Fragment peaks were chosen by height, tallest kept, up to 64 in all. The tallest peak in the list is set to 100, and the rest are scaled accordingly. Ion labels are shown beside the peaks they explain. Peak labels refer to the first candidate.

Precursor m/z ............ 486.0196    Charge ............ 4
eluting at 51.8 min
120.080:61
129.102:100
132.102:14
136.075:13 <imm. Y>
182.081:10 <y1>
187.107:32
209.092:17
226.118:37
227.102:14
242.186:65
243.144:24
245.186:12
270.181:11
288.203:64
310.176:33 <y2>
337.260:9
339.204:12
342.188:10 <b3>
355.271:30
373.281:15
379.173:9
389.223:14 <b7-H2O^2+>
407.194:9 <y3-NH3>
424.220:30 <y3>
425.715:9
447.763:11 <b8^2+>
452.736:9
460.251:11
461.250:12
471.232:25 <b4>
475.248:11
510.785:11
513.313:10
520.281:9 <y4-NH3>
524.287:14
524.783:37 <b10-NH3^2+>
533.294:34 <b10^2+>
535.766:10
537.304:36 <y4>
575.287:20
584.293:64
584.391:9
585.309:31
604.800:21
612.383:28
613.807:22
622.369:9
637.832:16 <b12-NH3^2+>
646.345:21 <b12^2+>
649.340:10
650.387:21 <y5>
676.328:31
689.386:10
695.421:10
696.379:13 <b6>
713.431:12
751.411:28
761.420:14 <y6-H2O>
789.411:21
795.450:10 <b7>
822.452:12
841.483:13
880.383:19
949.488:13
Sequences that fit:
#1 NAREPKVVNGPEILNKY [99%]
Elemental formula: C86H141N25O26 | Monoisotopic mass: 1940.0480 Da | Precursor mass error: +0.7 ppm | Share of listed intensity explained: 27% | Cleavages seen: 11 of 16 | Source protein: Vesicle-fusing ATPase (NSF, P46459) | Location: 278-294 | Neutral mass: 1940.049 Da

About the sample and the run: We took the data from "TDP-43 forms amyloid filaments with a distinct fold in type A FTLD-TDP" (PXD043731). Organism(s): Homo sapiens. Proteins were digested with chymotrypsin. Fragmentation by HCD; spectra measured on Orbitrap Eclipse.